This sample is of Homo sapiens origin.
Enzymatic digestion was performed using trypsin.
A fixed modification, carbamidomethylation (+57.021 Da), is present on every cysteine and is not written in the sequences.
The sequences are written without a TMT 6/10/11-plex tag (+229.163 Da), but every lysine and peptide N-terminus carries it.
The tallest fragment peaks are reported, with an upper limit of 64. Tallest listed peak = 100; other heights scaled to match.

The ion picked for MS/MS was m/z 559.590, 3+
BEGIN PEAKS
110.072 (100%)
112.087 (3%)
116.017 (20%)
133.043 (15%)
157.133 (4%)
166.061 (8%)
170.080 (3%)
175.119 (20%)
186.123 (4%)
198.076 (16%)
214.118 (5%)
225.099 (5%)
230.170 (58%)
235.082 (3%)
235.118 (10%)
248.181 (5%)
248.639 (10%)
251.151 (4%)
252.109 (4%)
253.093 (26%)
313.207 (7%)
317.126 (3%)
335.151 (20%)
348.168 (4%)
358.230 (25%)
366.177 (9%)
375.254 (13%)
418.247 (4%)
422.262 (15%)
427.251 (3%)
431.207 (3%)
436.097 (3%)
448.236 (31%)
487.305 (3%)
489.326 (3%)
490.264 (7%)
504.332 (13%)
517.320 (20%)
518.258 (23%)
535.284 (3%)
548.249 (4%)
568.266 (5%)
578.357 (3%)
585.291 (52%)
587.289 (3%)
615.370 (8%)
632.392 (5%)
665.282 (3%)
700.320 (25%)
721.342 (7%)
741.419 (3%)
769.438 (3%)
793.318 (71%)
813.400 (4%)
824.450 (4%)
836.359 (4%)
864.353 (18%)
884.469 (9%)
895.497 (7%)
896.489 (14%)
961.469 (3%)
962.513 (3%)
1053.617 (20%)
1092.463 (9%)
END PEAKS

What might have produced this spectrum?
QCCDAIDHLCR
Match probability: 99%
Next best: none found

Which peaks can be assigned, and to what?
110.072 Imm-H; 793.318 b(4); 230.170 tag ion; 585.291 y(4); 448.236 y(3); 253.093 DH internal; 358.230 b(1); 700.320 y(5); 518.258 b(2); 335.151 y(2); 175.119 y(1); 864.353 b(5); 133.043 Imm-C(cam); 1092.463 b(7); 366.177 IDH internal; 490.264 a(2); 225.099 DH-CO internal; 568.266 y(4)-NH3; 836.359 a(5); 813.400 y(6); 251.151 HL internal; 431.207 y(3)-NH3; 436.097 CCD internal; 112.087 Imm-R-NH3

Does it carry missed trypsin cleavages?
Missed sites: 0.

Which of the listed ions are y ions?
y1, y2, y3, y4, y5 and y6.

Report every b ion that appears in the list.
b1, b2, b4, b5 and b7.